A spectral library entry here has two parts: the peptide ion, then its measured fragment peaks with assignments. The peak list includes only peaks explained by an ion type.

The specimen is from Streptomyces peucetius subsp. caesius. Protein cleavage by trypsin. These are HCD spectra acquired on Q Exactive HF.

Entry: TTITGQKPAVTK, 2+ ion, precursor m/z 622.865
86.097 (100) L/I immonium
515.320 (90) y5
929.542 (80) y9
130.086 (67) y1-NH3
203.103 (64) b2
129.102 (58) y1-H2O
828.494 (55) y8
185.092 (47) b2-H2O
248.161 (47) y2
175.106 (45) a2
465.275 (42) y9++
298.176 (42) b3-H2O
147.113 (38) y1
187.144 (29) int. TI-CO
215.139 (28) int. TI
1042.628 (24) y10
521.818 (22) y10++
643.414 (22) y6
101.071 (21) Q immonium
268.165 (17) int. PAV
169.097 (14) int. PA
230.151 (13) y2-H2O
287.135 (12) int. TGQ
396.262 (12) int. KPAV
497.309 (12) y5-H2O
369.213 (10) int. PAVT
417.235 (10) b4
316.188 (9) b3
414.750 (9) y8++
572.345 (8) y11++
159.076 (8) int. TG
347.228 (8) y3
226.154 (6) int. KP
997.564 (6) b10
771.471 (6) y7
Posterior probability: 0.99